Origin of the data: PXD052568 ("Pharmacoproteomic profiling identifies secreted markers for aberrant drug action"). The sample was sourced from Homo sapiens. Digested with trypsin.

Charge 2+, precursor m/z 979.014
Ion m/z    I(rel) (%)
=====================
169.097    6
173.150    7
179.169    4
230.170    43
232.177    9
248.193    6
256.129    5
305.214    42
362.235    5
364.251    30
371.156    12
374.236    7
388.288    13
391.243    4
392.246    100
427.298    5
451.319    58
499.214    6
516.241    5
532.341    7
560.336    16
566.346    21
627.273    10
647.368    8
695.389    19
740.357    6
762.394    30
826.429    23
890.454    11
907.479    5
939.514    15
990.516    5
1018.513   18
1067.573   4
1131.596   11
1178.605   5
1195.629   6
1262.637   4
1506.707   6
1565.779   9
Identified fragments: y1 451.319, y2 566.346, y3 695.389, y4 826.429, y5 939.514, y6 1067.573, y7 1195.629, y11 1565.779, b1 392.246, b3 560.336, b4 647.368, b5 762.394, b6 890.454, b7 1018.513, b8 1131.596, b9 1262.637, b11 1506.707, y7-NH3 1178.605, a1 364.251, a3 532.341, a7 990.516, int. PA 169.097, int. PAS 256.129, int. PASD 371.156, int. PASDQ 499.214, int. PASDQQ 627.273, tag ion 305.214
First choice: [TMTpro]-SPASDQQLMEDK[TMTpro] - 99%
PTMs: a TMTpro tag on the N-terminus and a TMTpro tag on K12 | From protein: All-trans-retinol dehydrogenase [NAD(+)] ADH4 (ADH4, P08319) | Residues: 121-132 | Taxon: Homo sapiens